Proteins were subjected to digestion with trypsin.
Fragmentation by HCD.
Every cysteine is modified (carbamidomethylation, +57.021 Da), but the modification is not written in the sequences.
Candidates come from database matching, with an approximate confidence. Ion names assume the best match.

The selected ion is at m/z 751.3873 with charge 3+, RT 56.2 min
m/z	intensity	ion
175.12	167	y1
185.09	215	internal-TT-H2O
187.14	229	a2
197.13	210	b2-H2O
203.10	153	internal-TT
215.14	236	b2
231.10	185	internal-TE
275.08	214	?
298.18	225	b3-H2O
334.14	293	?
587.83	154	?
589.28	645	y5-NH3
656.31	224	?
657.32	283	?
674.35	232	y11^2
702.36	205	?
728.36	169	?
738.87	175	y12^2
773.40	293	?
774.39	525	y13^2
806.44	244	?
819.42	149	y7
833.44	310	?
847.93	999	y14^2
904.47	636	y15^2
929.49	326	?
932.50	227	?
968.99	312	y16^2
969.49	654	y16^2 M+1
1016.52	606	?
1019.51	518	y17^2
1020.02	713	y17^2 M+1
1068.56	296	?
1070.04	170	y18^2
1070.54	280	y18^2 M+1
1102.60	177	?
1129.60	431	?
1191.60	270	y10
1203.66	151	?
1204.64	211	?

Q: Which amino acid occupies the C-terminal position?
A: The residue is arginine (R).

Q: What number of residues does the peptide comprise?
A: Its length is 19 residues.

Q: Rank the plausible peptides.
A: LTTELFAERPQFVNSVNMR
P(correct): 99%
Next best: nothing close

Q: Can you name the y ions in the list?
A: y1, y7, y10, y11, y12, y13, y14, y15, y16, y17 and y18.

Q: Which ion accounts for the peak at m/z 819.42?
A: The ion observed at m/z 819.42 is y7. It represents the last 7 residues (VNSVNMR), charge 1+.

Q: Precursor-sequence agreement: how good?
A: Theory gives m/z 751.3879; the error is then -0.8 ppm.

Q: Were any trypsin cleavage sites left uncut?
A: None.